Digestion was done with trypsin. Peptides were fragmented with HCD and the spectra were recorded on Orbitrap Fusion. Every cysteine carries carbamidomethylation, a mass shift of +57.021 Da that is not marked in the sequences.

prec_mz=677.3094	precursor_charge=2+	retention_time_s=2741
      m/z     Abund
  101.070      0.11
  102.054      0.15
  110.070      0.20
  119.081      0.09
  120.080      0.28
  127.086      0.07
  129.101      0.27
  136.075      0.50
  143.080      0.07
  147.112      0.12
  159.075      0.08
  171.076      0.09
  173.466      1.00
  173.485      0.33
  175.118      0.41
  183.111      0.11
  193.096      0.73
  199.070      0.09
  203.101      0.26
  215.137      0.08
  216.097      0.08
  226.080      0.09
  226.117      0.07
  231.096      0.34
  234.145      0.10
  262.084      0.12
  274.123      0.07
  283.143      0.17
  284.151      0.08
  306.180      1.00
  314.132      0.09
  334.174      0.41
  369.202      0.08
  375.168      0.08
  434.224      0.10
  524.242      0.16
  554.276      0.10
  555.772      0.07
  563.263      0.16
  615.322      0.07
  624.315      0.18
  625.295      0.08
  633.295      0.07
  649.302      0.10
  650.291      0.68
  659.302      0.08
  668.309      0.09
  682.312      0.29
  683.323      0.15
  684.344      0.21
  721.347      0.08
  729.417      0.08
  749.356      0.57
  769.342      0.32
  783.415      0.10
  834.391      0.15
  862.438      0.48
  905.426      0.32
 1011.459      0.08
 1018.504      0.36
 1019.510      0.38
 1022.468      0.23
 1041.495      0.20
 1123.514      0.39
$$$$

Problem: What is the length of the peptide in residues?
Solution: It contains 11 residues.

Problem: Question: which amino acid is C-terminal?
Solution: Arginine, symbol R.

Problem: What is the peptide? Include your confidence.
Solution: TETCLVSCVER
ID confidence: 0.99

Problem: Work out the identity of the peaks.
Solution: Imm-E at 102.054 | y1 at 175.118 | a2 at 203.101 | b2 at 231.096 | b3-H2O at 314.132 | TCL internal at 375.168 | y5 at 650.291 | y6 at 749.356 | y7 at 862.438 | y8 at 1022.468 | y9 at 1123.514

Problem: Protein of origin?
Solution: Mitochondrial import inner membrane translocase subunit (H4Q32_002963, A0ABQ8MPC9), residues 64 to 74 (not unique: other genes encoding it, 1).

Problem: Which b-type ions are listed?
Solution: b2.

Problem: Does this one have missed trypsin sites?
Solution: The peptide contains none.